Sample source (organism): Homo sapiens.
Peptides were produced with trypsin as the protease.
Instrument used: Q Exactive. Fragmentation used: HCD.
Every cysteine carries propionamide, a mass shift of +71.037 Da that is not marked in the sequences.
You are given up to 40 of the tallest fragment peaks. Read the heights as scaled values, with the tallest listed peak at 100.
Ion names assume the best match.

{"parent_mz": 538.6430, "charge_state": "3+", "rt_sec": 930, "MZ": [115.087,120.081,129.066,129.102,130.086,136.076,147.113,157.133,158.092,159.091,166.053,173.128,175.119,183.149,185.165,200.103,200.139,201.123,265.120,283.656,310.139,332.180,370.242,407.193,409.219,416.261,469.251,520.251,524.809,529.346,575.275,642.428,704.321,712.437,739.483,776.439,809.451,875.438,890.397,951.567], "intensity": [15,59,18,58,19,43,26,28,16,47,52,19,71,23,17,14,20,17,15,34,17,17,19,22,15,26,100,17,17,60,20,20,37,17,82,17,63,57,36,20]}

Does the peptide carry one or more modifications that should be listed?
Negative.

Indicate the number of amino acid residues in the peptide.
Number of residues: 14.

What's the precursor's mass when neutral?
1612.907 Da, found by subtracting 1.00728 from the m/z and multiplying the difference by 3.

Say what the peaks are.
175.119 (y1 +R), 416.261 (y3 +LQ), 529.346 (y4 +L), 642.428 (y5 +L), 739.483 (y6 +P), 370.242 (y6++), 951.567 (y8 +PD), 524.809 (y9++ +P), 469.251 (b4), 283.656 (b5++ +P), 332.180 (b6++ +P), 875.438 (b8 +PD), 158.092 (y1-NH3), 310.139 (int(PPD)), 407.193 (int(PPPD))

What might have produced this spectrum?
{"SRPQPPPDPLLLQR": "almost certain"}